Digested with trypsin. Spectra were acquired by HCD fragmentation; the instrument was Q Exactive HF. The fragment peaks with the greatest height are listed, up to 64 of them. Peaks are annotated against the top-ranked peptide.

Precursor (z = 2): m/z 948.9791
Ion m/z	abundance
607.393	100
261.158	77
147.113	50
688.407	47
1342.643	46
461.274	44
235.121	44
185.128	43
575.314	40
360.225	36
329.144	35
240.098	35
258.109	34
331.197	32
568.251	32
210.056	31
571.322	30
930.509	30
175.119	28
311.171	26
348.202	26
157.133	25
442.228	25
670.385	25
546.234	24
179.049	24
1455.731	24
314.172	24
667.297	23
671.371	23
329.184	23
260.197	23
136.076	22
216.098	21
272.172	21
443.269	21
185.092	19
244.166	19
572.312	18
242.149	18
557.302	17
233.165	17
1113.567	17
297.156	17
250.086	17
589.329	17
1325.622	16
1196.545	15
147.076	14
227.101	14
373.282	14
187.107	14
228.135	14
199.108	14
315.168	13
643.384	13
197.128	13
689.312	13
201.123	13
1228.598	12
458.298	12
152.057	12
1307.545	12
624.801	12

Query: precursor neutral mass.
Subtract 1.00728 from the m/z and multiply the result by 2: 1895.944 Da.

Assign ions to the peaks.
147.113 → y1
260.197 → y2
373.282 → y3
607.393 → y5
1113.567 → y9
1228.598 → y10
1342.643 → y11
1455.731 → y12
185.128 → b2
314.172 → b3
442.228 → b4
1325.622 → y11-NH3
157.133 → a2
329.144 → internal AEQ
348.202 → internal PHI
136.076 → immonium Y

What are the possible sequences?
IAEQINDYNNDPHIIK, probability 99%

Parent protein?
DUF4349 domain-containing protein (CELE_Y47D3A.13, Q9U2C8, Caenorhabditis elegans), residues 23 to 38.

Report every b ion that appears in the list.
b2, b3 and b4.